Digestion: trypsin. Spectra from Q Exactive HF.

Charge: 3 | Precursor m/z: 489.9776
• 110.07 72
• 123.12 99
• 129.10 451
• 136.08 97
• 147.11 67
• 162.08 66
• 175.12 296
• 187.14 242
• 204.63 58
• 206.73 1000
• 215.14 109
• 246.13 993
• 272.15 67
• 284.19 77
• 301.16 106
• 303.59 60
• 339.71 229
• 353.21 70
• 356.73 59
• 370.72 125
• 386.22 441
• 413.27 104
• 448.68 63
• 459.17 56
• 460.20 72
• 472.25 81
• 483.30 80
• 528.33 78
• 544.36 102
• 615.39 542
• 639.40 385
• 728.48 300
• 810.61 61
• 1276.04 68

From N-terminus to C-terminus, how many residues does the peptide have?
Residues: 13.

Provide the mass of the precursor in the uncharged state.
The calculation (m/z − 1.00728) × 3 returns 1466.911 Da.

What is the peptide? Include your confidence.
* SGRPLKTLAQRLK (confidence 0.99)

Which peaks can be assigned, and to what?
129.10 -> y1-H2O+, 147.11 -> y1+, 301.16 -> b3+, 370.72 -> b7++, 544.36 -> y4+, 615.39 -> y5+, 639.40 -> b6+, 728.48 -> y6+

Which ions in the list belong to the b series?
b3, b6 and b7.

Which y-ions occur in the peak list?
y1, y4, y5 and y6.